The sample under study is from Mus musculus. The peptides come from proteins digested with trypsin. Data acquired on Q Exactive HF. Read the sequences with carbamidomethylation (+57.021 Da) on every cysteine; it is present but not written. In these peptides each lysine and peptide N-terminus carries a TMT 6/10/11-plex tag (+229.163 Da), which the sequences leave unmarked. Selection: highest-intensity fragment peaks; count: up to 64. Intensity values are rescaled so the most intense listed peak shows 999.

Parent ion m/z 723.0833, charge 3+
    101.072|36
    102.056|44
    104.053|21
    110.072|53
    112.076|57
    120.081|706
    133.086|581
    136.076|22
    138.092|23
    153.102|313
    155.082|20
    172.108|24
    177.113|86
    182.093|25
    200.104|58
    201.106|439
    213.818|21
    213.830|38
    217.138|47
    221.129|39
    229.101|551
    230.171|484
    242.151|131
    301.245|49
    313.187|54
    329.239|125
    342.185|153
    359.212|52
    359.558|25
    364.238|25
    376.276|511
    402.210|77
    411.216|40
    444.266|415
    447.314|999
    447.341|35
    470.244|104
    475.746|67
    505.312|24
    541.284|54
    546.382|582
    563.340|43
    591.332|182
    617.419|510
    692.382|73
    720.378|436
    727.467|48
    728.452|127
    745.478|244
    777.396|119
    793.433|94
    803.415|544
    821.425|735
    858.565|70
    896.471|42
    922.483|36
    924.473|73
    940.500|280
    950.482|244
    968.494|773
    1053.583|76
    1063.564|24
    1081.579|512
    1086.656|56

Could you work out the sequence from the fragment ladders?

From precursor m/z 723.0833 and charge 3+, the neutral mass comes to 2166.228 Da.

Starting from water plus a proton (19.018), the y series reads from the C-terminus:
y1 376.276: +357.258 = K(+229.16)
y2 447.314: +71.038 = A
y3 546.382: +99.068 = V
y4 617.419: +71.037 = A
y5 745.478: +128.059 = Q
y6 858.565: +113.087 = L/I
y8 1086.656: +228.091 = a gap that could be M + P, or N + N
Difference between MH+ and the last y ion: 1080.58 = residues not identified by this step

b series (read from the N-terminus; start 1.007, a proton):
b1 329.239: +328.232 = V with the terminal +229.16
b2 444.266: +115.027 = D
b3 591.332: +147.066 = F
b4 720.378: +129.046 = E
b5 821.425: +101.047 = T
b6 968.494: +147.069 = F
b7 1081.579: +113.085 = L/I

Reading, N- to C-terminus: VDFETFL<228.091>LQAVAK (unresolved stretches are given as masses). Leu and Ile weigh the same, so both are written L.

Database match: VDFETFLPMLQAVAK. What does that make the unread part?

The gap of 228.091 is PM, calculated 228.093.
The peptide's calculated mass is 2166.216 Da.

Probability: 0.99
Annotation:
  376.28 y1
  447.31 y2
  546.38 y3
  617.42 y4
  745.48 y5
  858.57 y6
  1086.66 y8
  329.24 b1
  444.27 b2
  591.33 b3
  720.38 b4
  821.43 b5
  968.49 b6
  1081.58 b7
  728.45 y5-NH3
  803.42 b5-H2O
  950.48 b6-H2O
  1063.56 b7-H2O
  301.25 a1
  563.34 a3
  692.38 a4
  793.43 a5
  940.50 a6
  1053.58 a7
  172.11 int. QA-CO
  200.10 int. QA
  201.11 int. PM-CO
  229.10 int. PM
  242.15 int. LQ
  313.19 int. LQA
  342.19 int. LPM
  470.24 int. PMLQ
  541.28 int. PMLQA
  101.07 immonium Q
  102.06 immonium E
  104.05 immonium M
  120.08 immonium F
  230.17 cleaved tag